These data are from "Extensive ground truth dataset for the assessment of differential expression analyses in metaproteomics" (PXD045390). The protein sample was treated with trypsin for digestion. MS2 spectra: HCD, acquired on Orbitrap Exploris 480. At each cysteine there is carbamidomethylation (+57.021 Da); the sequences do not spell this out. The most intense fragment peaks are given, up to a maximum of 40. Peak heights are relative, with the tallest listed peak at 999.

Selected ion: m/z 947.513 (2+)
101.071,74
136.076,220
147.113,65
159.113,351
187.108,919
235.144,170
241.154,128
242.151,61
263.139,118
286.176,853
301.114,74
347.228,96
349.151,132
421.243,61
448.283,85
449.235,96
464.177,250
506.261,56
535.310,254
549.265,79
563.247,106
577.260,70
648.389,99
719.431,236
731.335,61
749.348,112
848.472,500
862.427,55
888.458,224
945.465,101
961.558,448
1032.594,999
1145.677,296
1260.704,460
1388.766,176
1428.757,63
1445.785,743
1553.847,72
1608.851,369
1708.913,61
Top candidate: SVVYGQDIAIEALSTSIK
ID confidence: near certain, 99%
Elemental formula: C84H140N20O29 | Calculated mass: 1893.0095 Da | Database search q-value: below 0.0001 | Order not shown by the fragments: S1-V2, S14-T15, S16-I17
Peaks accounted for: {"101.07": "Q immonium", "136.08": "Y immonium", "147.11": "y1", "159.11": "a2", "187.11": "b2", "235.14": "VY-CO internal", "263.14": "VY internal", "286.18": "b3", "301.11": "GQD internal", "347.23": "y3", "349.15": "YGQ internal", "421.24": "a4", "449.24": "b4", "464.18": "YGQD internal", "506.26": "b5", "535.31": "y5", "648.39": "y6", "719.43": "y7", "731.34": "b7-H2O", "749.35": "b7", "848.47": "y8", "862.43": "b8", "961.56": "y9", "1032.59": "y10", "1145.68": "y11", "1260.70": "y12", "1388.77": "y13", "1445.79": "y14", "1608.85": "y15"}